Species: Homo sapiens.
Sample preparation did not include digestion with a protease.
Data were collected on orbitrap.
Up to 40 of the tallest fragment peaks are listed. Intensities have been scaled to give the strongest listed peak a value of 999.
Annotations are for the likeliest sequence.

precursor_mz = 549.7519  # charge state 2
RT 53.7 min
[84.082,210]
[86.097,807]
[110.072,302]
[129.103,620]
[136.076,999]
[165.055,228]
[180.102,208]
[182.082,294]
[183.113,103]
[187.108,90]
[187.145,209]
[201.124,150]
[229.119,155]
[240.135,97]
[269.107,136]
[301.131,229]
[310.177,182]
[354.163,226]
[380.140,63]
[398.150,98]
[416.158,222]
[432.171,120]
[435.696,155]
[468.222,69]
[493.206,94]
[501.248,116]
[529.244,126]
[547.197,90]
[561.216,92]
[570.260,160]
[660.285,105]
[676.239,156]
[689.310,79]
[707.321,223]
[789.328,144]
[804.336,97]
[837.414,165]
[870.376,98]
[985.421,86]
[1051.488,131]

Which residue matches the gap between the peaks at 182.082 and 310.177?
The interval measures 128.095 and matches lysine (K), residue mass 128.095.

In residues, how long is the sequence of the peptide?
A total of 8 residues.

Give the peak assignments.
y1 +Y 182.082 | y2 +K 310.177 | y4 +ME 570.260 | y5 +H 707.321 | y5^2+ 354.163 | y6 +Y 870.376 | y6^2+ 435.696 | y7 +D 985.421 | y7^2+ 493.206 | b2 +LD 229.119 | b4 +YH 529.244 | b5 +M 660.285 | b6 +E 789.328 | y5-H2O 689.310 | a2 201.124 | a4 501.248 | int. HM 269.107 | int. YH 301.131 | int. HME-H2O 380.140 | int. HME 398.150 | int. DYH 416.158 | int. YHM 432.171 | int. DYHM 547.197 | int. YHME 561.216 | immonium K-NH3 84.082 | immonium L/I 86.097 | immonium H 110.072 | immonium Y 136.076

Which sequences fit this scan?
LDYHMEKY [99%]

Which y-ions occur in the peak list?
y1, y2, y4, y5, y6 and y7.

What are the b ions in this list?
b2, b4, b5 and b6.